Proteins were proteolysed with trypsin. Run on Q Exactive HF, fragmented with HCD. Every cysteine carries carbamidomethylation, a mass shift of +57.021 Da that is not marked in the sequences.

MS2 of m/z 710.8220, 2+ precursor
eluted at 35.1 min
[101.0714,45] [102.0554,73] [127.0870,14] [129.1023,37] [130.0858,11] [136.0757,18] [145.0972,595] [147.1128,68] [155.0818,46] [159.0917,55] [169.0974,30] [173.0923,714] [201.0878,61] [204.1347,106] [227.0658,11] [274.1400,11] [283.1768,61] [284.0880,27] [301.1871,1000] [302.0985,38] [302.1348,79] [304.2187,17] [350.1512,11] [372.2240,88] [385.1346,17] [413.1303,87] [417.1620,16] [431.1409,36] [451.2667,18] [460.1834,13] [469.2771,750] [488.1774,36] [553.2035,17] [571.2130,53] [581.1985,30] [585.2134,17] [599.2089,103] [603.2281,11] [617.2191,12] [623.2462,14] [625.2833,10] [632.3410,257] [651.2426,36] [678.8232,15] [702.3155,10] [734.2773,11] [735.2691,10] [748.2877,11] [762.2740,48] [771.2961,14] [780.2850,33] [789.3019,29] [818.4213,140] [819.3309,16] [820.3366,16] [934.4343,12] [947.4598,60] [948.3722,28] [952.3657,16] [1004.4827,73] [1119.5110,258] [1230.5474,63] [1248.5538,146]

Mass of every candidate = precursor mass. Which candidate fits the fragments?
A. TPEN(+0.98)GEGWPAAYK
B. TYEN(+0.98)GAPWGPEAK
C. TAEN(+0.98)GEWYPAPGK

TAEN(+0.98)GEWYPAPGK, choice C.

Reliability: near certain, 99%
Ions assigned:
y1: 147.11
y2: 204.13
y3: 301.19
y4: 372.22
y5: 469.28
y6: 632.34
y7: 818.42
y8: 947.46
y9: 1004.48
y10: 1119.51
y11: 1248.55
b2: 173.09
b3: 302.13
b4: 417.16
b6: 603.23
b7: 789.30
b8: 952.37
y1-H2O: 129.10
y1-NH3: 130.09
y3-H2O: 283.18
y11-H2O: 1230.55
b2-H2O: 155.08
b6-H2O: 585.21
b7-H2O: 771.30
a2: 145.10
a3: 274.14
p-NH3 2+: 702.32
internal PA: 169.10
internal AE: 201.09
internal EN(+0.98)G-H2O: 284.09
internal EN(+0.98)G: 302.10
internal WY: 350.15
internal EN(+0.98)GE: 431.14
internal N(+0.98)GEW: 488.18
E immonium: 102.06
Y immonium: 136.08
W immonium: 159.09